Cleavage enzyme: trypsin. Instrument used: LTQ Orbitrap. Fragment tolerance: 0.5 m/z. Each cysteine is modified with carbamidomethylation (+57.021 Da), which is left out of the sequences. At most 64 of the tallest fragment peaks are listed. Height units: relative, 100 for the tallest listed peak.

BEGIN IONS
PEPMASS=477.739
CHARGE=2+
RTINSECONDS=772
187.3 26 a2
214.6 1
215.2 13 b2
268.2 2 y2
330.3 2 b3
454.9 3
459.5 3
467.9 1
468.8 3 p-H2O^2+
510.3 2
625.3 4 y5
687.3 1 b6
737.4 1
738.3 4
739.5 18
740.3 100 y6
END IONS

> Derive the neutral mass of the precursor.
That works out to 953.463 Da: (m/z − 1.00728) × 2.

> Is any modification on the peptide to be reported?
Yes. To report: a heavy SILAC label on K8.

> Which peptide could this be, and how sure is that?
TIDDLEDK(+6) [0.99]

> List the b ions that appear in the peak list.
b2, b3 and b6.